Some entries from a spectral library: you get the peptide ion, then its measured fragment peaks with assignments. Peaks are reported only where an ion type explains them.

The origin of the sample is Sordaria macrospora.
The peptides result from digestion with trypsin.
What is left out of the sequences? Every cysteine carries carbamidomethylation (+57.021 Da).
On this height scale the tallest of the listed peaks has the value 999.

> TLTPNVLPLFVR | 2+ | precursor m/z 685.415
120.0809	11	immonium F
171.1123	25	int. TP-CO
175.1192	60	y1
181.0963	20	int. TP-H2O
184.1085	14	int. PN-CO
187.1443	392	a2
199.1076	35	int. TP
212.1031	257	int. PN
214.1192	26	int. NV
215.1391	435	b2
274.1876	15	y2
295.1400	44	int. TPN-H2O
311.1717	304	int. PNV
313.1506	15	int. TPN
316.1871	99	b3
327.2022	11	int. NVL
412.2185	59	int. TPNV
421.2560	22	y3
424.2546	69	int. PNVL
527.8247	54	y9++
534.3429	18	y4
569.3402	18	y10-H2O++
578.3440	39	y10++
608.3383	12	b6-H2O
614.3643	51	y5-NH3
631.3934	951	y5
744.4777	528	y6
843.5459	310	y7
957.5864	299	y8
1054.6416	999	y9
1155.6921	151	y10
How sure: 0.99

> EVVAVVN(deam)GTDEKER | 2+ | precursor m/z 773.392
143.1180	30	int. VA-CO
171.1131	89	int. VA
171.1496	28	int. VV-CO
175.1190	38	y1
199.1438	27	int. VV
201.1230	162	a2
211.1073	36	b2-H2O
229.1180	302	b2
270.1801	102	int. VVA
310.1757	196	b3-H2O
328.1864	223	b3
369.2493	30	int. VVAV
371.2288	58	a4
381.2128	151	b4-H2O
399.2234	461	b4
432.2527	31	y3
470.2975	65	a5
475.2140	40	y8++
480.2822	49	b5-H2O
498.2915	188	b5
524.7464	74	y9++
561.2978	94	y4
597.3655	16	b6
609.7987	46	y11++
676.3271	12	y5
764.3856	10	precursor-H2O++
777.3737	53	y6
817.3627	12	y7-NH3
834.3942	441	y7
932.3873	59	y8-NH3
949.4215	861	y8
1030.4707	76	y9-H2O
1031.4612	25	y9-NH3
1048.4902	999	y9
1129.5396	24	y10-H2O
1147.5573	331	y10
1218.5957	286	y11
1317.6670	88	y12
How sure: 0.99